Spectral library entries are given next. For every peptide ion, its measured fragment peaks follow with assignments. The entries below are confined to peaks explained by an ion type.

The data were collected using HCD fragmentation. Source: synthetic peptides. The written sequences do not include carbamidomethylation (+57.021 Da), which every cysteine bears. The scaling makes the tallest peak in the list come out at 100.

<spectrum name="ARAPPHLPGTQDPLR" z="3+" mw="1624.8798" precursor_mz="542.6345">
<mz>110.072 155.082 175.119 198.621 247.148 299.183 315.677 368.233 385.256 396.237 442.236 493.290 499.214 602.354 630.348 715.438 729.396 743.434 786.409 883.465</mz>
<intensity>24 12 53 11 10 35 40 10 100 24 10 14 18 20 40 26 9 9 25 72</intensity>
<ion>"immonium H" "internal PG" "y1" "b4^2" "b5^2" "b3" "b6^2" "y3-17" "y3" "b4" "y8^2" "b5" "internal PGTQD" "a6" "b6" "a7" "y6" "b7" "y7" "y8"</ion>
</spectrum>
Confidence: high

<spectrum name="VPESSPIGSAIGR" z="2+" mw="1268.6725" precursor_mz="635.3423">
<mz>169.133 175.119 197.128 199.108 227.102 232.140 296.124 314.134 326.170 345.224 385.729 395.192 401.165 413.203 416.263 472.242 482.223 500.236 503.295 560.314 576.803 585.808 626.341 673.400 770.451 857.483 926.498 944.515 1055.552 1073.557 1170.611</mz>
<intensity>14 3 14 15 32 5 4 15 9 4 8 2 12 5 2 3 9 5 5 21 17 86 4 7 100 28 3 65 4 42 10</intensity>
<ion>"a2" "y1" "b2" "internal PE-28" "internal PE" "y2" "internal PES-18" "internal PES" "b3" "y3" "y8^2" "b4-18" "internal PESS" "b4" "y4" "a5" "b5-18" "b5" "y5" "y6" "y12-18^2" "y12^2" "parent-18^2" "y7" "y8" "y9" "y10-18" "y10" "y11-18" "y11" "y12"</ion>
</spectrum>
Confidence: high

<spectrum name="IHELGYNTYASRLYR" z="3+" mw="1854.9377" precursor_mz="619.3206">
<mz>110.072 136.076 175.119 215.139 223.156 243.134 251.151 267.109 362.182 380.193 572.302 581.626 613.317 653.831 682.342 738.885 748.405 794.401 794.900 803.406 871.936 1012.530</mz>
<intensity>11 5 7 5 7 5 31 7 3 14 2 64 3 4 23 46 3 8 9 100 5 2</intensity>
<ion>"immonium H" "immonium Y" "y1" "internal EL-28" "a2" "internal EL" "b2" "internal HE" "b3-18" "b3" "y9^2" "y14^3" "parent-18^3" "y10^2" "y11^2" "y12^2" "y6-17" "y13-18^2" "y13-17^2" "y13^2" "y14^2" "y8-17"</ion>
</spectrum>
Confidence: high

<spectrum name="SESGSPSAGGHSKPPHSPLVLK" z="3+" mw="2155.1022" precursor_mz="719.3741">
<mz>147.112 189.087 217.081 232.092 260.196 304.113 343.125 430.156 448.166 494.302 569.402 647.352 713.370 727.415 762.933 806.449 845.976 854.977 898.486 898.993 927.006 961.518 962.007 970.521 987.597</mz>
<intensity>6 33 40 5 5 9 5 10 11 16 7 16 12 11 8 9 8 100 12 14 23 12 10 75 21</intensity>
<ion>"y1" "a2" "b2" "internal SGS" "y2" "b3" "b4-18" "b5-18" "b5" "y9^2" "y5" "y20^3" "parent-18^3" "y14^2" "y15^2" "y16^2" "y17-18^2" "y17^2" "y18^2" "y18^2+i" "y19^2" "y20-18^2" "y20-17^2" "y20^2" "y9"</ion>
</spectrum>
Confidence: high

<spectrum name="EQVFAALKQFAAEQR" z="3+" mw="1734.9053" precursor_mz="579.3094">
<mz>120.081 175.119 219.113 219.150 240.098 242.186 247.144 258.109 290.150 303.178 339.167 432.219 486.233 489.262 503.257 557.267 574.296 581.323 616.842 690.378 721.363 739.911 740.415 849.420 977.517 1090.595</mz>
<intensity>92 35 21 16 91 22 16 45 39 51 55 16 21 33 42 16 65 24 40 57 87 24 28 100 50 14</intensity>
<ion>"immonium F" "y1" "internal FA" "internal VF-28" "b2-18" "internal LK" "internal VF" "b2" "internal FAA" "y2" "b3-18" "y3" "b4-18" "y8^2" "y4" "b5-18" "y5" "y10^2" "y11^2" "y12^2" "y6" "y13^2" "y13^2+i" "y7" "y8" "y9"</ion>
</spectrum>
Confidence: high